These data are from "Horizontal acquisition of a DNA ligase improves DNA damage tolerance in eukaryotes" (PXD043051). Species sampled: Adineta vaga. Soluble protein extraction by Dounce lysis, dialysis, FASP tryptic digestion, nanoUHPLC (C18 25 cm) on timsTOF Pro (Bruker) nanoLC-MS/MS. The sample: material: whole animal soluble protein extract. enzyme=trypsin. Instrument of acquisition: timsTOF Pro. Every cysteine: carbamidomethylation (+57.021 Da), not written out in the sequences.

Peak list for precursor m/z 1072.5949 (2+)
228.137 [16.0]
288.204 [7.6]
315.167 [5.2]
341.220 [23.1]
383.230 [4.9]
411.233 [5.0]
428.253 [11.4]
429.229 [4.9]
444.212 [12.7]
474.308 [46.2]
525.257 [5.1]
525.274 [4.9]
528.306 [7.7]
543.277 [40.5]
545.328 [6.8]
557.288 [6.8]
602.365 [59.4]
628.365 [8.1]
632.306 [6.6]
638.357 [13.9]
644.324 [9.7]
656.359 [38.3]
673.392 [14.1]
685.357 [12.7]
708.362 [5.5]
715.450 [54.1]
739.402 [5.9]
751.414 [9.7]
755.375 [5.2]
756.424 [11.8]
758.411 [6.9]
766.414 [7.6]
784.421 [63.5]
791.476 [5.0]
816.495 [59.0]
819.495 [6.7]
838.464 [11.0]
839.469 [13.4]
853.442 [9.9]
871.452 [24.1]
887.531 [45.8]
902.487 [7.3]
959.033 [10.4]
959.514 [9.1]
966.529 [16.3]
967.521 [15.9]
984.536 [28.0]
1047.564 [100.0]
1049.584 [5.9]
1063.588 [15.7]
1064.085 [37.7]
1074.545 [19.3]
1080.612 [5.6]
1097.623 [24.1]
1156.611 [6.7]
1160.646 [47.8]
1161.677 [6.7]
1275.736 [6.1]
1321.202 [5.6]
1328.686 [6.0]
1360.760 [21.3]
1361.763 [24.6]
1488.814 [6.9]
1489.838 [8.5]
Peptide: VQISDLQSLLCATLQSVLR, probability 99%
Modifications: only the fixed ones | Monoisotopic mass: 2143.1671 Da | Share of listed intensity explained: 81% | Bonds covered: 15 of 18 | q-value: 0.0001 | Neutral mass: 2143.175 Da
What each peak is: 288.204 y2+; 474.308 y4+; 602.365 y5+; 715.450 y6+; 816.495 y7+; 887.531 y8+; 1047.564 y9+; 1160.646 y10+; 1360.760 y12+; 1488.814 y13+; 902.487 y16++; 959.033 y17++; 228.137 b2+; 341.220 b3+; 428.253 b4+; 543.277 b5+; 656.359 b6+; 784.421 b7+; 871.452 b8+; 984.536 b9+; 1097.623 b10+; 1328.686 b12+; 628.365 y11-H2O++; 525.274 b5-H2O+; 638.357 b6-H2O+; 766.414 b7-H2O+; 853.442 b8-H2O+; 966.529 b9-H2O+; 967.521 b9-NH3+; 1080.612 b10-NH3+; 756.424 a7+; 1063.588 prec-H2O++; 1064.085 prec-NH3++; 315.167 QSV internal; 444.212 QISD internal; 1361.763 y12+ 13C